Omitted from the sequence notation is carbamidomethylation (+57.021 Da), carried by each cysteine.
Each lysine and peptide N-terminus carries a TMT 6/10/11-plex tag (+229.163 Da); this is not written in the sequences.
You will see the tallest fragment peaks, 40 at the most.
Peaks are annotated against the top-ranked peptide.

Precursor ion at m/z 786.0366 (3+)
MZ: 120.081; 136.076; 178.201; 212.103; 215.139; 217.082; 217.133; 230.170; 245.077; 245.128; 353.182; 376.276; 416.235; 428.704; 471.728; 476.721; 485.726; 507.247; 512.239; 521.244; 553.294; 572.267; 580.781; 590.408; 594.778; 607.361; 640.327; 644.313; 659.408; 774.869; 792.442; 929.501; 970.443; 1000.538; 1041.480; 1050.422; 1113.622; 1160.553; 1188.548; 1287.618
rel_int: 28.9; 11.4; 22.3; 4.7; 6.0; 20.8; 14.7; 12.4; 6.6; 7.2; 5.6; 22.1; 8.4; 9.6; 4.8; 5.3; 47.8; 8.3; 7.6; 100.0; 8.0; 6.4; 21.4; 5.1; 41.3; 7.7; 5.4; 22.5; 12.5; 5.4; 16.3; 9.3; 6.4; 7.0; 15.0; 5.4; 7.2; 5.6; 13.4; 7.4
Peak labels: imm(F) at 120.081, internal GGP at 212.103, internal LT at 215.139, y2-H2O at 217.082, internal PF-CO at 217.133, cleaved tag at 230.170, internal DE at 245.077, internal PF at 245.128, b2 at 416.235, b6²⁺ at 428.704, b7-H2O²⁺ at 476.721, b7²⁺ at 485.726, b8-H2O²⁺ at 512.239, b8²⁺ at 521.244, b3 at 553.294, b9²⁺ at 594.778, b4 at 640.327, b10²⁺ at 644.313, b13²⁺ at 774.869, b7 at 970.443, b8 at 1041.480, a9 at 1160.553, b9 at 1188.548, b10 at 1287.618
Top hit: ADHSSENAFVFGGPFLTDES, probability 0.90
PTMs: only the fixed ones | Intensity explained: 70% | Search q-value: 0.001 | Species: Mus musculus | Neutral mass: 2355.088 Da | Peptide ends: one end was not made by the enzyme

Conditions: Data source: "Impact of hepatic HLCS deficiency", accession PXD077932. The sample originates from Mus musculus. The sample: run type: fraction series; material: liver; genotype: Hlcs floxed; time: 24 h fasted; tmt mix: eGFP-injected control and iCre-injected Hlcs liver knockout; fraction: 15. Protease used: trypsin. Acquisition details: instrument Orbitrap Fusion Lumos, fragmentation HCD.